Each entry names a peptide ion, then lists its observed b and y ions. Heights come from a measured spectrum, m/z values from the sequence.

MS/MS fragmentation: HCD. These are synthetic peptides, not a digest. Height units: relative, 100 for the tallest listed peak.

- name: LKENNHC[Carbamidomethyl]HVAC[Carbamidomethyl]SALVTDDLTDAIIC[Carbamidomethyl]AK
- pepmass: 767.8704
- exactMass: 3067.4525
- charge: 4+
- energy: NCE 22
1033.463|100 b8
1032.965|97 b18^2+
891.460|83 y8
867.414|78 b15^2+
790.413|72 y7
817.880|67 b14^2+
491.265|56 y4
688.979|44 b18^3+
760.356|44 b20^3+
604.349|39 y5
798.699|36 b21^3+
1089.507|36 b19^2+
675.386|33 y6
822.378|33 b22^3+
378.181|31 y3
761.338|25 b13^2+
612.294|17 b16^3+
726.674|17 b19^3+
1233.063|17 b22^2+
860.072|14 b23^3+
975.451|14 b17^2+
446.234|11 y8^2+
578.612|11 b15^3+
917.938|11 b16^2+
1119.571|11 y10
1004.544|8 y9
1234.598|8 y11
147.113|6 y1
218.150|6 y2
507.894|6 b13^3+
602.288|6 b10^2+
650.637|6 b17^3+
897.767|6 b24^3+
1289.605|6 b23^2+
1335.646|6 y12
502.776|3 y9^2+
566.769|3 b9^2+
668.327|3 y12^2+
682.303|3 b11^2+
725.819|3 b12^2+
736.374|3 b6
1197.544|3 b21^2+

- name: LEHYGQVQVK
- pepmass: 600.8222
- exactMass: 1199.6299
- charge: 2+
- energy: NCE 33
479.759|100 y8^2+
821.452|59 y7
658.388|47 y6
380.193|45 b3
147.113|20 y1
246.181|20 y2
827.405|18 b7
958.510|18 y8
728.336|16 b6
955.463|15 b8
544.280|11 y9^2+
374.240|8 y3
473.308|7 y4
543.256|7 b4
243.134|5 b2
414.206|4 b7^2+
364.672|3 b6^2+
478.235|3 b8^2+
1054.532|3 b9

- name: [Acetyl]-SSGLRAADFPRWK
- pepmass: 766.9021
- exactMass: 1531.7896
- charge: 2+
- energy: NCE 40
800.390|100 b8
733.414|42 y5
274.103|16 b3
543.289|14 b5
947.458|14 b9
990.516|14 y8
147.113|13 y1
586.346|11 y4
702.381|11 y12^2+
333.192|9 y2
387.187|6 b4
600.810|6 b11^2+

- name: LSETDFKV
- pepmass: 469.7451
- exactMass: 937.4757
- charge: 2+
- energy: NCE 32
825.399|100 y7
246.181|57 y2
393.250|47 y3
201.123|35 b2
738.367|35 y6
609.324|31 y5
508.277|14 y4
118.086|7 y1

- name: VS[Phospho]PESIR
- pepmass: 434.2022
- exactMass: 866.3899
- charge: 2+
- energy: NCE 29
601.330|100 y5
504.278|70 y4
375.235|47 y3
301.169|39 y5^2+
267.074|20 b2
175.119|16 y1
288.203|7 y2
768.329|7 y6

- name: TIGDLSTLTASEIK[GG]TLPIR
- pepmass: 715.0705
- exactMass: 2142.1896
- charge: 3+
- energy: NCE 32
1342.769|100 y11
385.256|83 y3
1170.684|83 y9
1241.721|68 y10
215.139|66 b2
599.388|59 y5
841.525|57 y6
954.609|41 y7
1083.652|32 y8
498.340|29 y4
175.119|21 y1
1455.853|21 y12
387.187|17 b4
1556.901|12 y13
477.808|10 y7^2+
671.888|10 y11^2+
587.304|9 b6
965.036|9 y17^2+
421.266|7 y6^2+
822.470|7 y14^2+
272.160|6 b3
500.271|5 b5
1643.933|5 y14
288.203|4 y2
585.846|4 y9^2+
728.430|4 y12^2+
778.954|4 y13^2+
973.520|4 b10

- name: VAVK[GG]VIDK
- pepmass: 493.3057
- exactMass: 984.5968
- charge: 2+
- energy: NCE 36
716.430|100 y5
171.113|96 b2
815.499|84 y6
474.292|77 y4
886.536|72 y7
262.140|68 y2
375.224|49 y3
147.113|35 y1
512.319|25 b4
408.253|19 y6^2+
443.771|7 y7^2+
611.388|5 b5
270.181|4 b3
358.719|3 y5^2+
724.472|1 b6

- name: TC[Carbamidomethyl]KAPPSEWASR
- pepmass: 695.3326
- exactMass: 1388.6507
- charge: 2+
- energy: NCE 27
929.448|100 y8
461.218|47 b4
1000.485|28 y9
262.086|24 b2
390.181|16 b3
564.793|14 y10^2+
465.227|13 y8^2+
1128.580|9 y10
832.395|6 y7
644.809|4 y11^2+
519.267|2 y4
175.119|1 y1
558.270|1 b5
648.310|1 y5
871.398|1 b8

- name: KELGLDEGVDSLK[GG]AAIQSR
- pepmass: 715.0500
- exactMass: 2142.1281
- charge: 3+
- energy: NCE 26
645.368|100 y6
574.331|52 y5
887.506|46 y7
444.257|43 y7^2+
749.891|31 b13^2+
503.294|28 y4
1256.637|28 b12
941.494|27 b9
390.210|26 y3
785.404|24 b7
544.315|20 y9^2+
1056.521|18 b10
943.503|17 y17^2+
1143.553|16 b11
262.151|15 y2
877.470|15 b16^2+
820.928|14 b15^2+
1008.024|14 y18^2+
175.119|12 y1
500.799|12 y8^2+
541.334|10 b5
601.828|10 y10^2+
656.361|10 b6
371.229|9 b3
886.961|9 y16^2+
572.280|8 b11^2+
679.873|8 y12^2+
842.425|8 b8
801.908|7 y14^2+
1202.649|6 y10
258.145|4 b2
1000.590|4 y8
528.764|3 b10^2+
628.822|3 b12^2+

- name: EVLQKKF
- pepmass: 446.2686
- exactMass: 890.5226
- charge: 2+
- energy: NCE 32
166.086|100 y1
422.276|66 y3
663.419|59 y5
332.213|50 y5^2+
294.181|47 y2
229.118|33 b2
363.729|26 b6^2+
550.335|26 y4
726.451|26 b6

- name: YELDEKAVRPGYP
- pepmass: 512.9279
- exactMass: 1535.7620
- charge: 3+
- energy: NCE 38
116.071|100 y1
759.415|89 y7
293.113|51 b2
688.378|41 y6
887.510|23 y8
589.309|22 y5
1016.552|13 y9
444.259|12 y8^2+
1131.579|12 y10
566.293|11 y10^2+
433.208|10 y4
622.835|10 y11^2+
508.780|9 y9^2+
687.357|9 y12^2+
279.134|7 y2
629.825|6 b11^2+
521.224|3 b4
406.197|2 b3
1258.643|2 b11
336.155|1 y3